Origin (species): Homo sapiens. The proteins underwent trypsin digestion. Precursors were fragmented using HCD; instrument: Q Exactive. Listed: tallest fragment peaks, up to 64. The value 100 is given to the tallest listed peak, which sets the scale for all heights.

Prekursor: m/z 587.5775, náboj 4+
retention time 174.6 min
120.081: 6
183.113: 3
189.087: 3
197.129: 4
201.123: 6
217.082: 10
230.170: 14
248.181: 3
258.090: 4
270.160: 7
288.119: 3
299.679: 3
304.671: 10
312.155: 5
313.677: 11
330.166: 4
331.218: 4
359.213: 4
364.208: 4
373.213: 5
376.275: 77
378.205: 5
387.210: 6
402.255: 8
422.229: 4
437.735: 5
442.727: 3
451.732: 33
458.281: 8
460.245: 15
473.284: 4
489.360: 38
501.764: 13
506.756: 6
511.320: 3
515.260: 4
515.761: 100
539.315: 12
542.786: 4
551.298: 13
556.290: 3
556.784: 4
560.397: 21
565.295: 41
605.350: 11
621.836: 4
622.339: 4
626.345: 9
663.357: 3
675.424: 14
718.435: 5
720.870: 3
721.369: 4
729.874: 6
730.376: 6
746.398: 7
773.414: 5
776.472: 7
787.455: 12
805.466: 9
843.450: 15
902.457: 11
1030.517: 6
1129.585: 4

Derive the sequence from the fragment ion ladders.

Precursor: m/z 587.5775; charge: 4+; neutral mass: 2346.281 Da.

Series: y; read from: C-terminus; start: water plus a proton (19.018):
y1 376.275: +357.257 = K(+229.16)
y2 489.360: +113.085 = L/I
y3 560.397: +71.037 = A
y4 675.424: +115.027 = D
y5 776.472: +101.048 = T
The whole peptide (MH+) lies 1570.82 above the last y ion, matching a stretch of undetermined residues

b ions read from the N-terminal end; the starting point is a proton (1.007):
b1 331.218: +330.211 = T with the terminal +229.16
b2 402.255: +71.037 = A
b3 539.315: +137.060 = H
b4 626.345: +87.030 = S
b5 773.414: +147.069 = F
b6 902.457: +129.043 = E
b7 1030.517: +128.060 = Q
b8 1129.585: +99.068 = V

b 1129.585 plus y 776.472 differs from the neutral mass plus two protons by 442.24 = a stretch of undetermined residues

Reading, N- to C-terminus: [+229.1629]-TAHSFEQV(442.24 Da)TDALK[+229.1629] (unresolved stretches are given as masses). Read L as L or I.

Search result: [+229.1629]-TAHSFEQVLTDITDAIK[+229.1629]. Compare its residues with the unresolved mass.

- LTDI: calculated 442.243, observed 442.24
Whole peptide: calculated 2346.284 Da, measured 2346.281.

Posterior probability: 99%
Fragment matches:
515.761: b7++
376.275: y1
565.295: b8++
489.360: y2
451.732: b6++
560.397: y3
675.424: y4
230.170: intact tag
539.315: b3
902.457: b6
313.677: b4++
304.671: b4-H2O++
217.082: TD internal
626.345: b4
402.255: b2
270.160: b3++
776.472: y5
506.756: b7-H2O++
1030.517: b7
730.376: b11++ isotope
387.210: b5++
120.081: immonium F
729.874: b11++
773.414: b5
312.155: LTD-H2O internal
378.205: b5-H2O++
622.339: b9++ isotope
330.166: LTD internal
1129.585: b8
721.369: b11-H2O++ isotope
556.784: b8-NH3++
331.218: b1
621.836: b9++
288.119: TDA internal
663.357: b10-H2O++
556.290: b8-H2O++
442.727: b6-H2O++
511.320: a3
720.870: b11-H2O++
189.087: TD-CO internal